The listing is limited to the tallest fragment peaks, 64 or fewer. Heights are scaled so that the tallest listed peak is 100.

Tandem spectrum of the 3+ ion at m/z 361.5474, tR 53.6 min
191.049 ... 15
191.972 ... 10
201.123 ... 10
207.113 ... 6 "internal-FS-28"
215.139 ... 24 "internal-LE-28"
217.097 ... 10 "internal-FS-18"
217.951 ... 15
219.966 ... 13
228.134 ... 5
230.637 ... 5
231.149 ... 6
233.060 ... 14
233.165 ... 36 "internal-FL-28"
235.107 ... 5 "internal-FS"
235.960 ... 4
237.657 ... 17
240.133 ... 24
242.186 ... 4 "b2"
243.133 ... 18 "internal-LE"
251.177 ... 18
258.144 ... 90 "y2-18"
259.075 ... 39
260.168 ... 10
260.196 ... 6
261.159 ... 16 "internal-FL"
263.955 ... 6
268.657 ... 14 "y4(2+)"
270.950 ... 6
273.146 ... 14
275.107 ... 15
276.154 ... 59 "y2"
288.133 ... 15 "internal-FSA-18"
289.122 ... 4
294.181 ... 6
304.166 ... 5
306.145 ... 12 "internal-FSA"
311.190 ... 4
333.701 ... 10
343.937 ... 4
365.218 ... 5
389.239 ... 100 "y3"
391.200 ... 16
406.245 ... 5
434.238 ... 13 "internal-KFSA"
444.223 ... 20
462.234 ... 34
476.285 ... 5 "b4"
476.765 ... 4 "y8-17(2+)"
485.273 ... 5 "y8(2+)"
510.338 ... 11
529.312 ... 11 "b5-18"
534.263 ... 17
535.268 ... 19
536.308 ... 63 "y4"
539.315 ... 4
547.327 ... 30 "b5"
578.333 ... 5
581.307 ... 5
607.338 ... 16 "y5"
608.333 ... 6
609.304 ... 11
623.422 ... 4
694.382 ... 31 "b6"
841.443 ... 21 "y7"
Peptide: LKFSAFLEK
Chance of being right: 99%
Other contenders: none in contention
Modifications: none
Chemical formula: C53H83N11O13
Mass error: +2.9 ppm
Source protein: Glycogen phosphorylase, brain form (PYGB, P11216)
Residues: 544-552
Neutral mass: 1081.620 Da
Order not fixed by the main ion series: F3-S4, E8-K9

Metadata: Source organism: Homo sapiens. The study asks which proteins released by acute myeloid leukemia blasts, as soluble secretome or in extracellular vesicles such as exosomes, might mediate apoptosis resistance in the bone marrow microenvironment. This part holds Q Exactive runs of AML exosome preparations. Conditions of this sample: material: exosomes (extracellular vesicles) from AML blasts; clinical group: acute myeloid leukemia; method: LC-MS/MS, Q Exactive. Proteolytic enzyme: trypsin. Ions fragmented via HCD.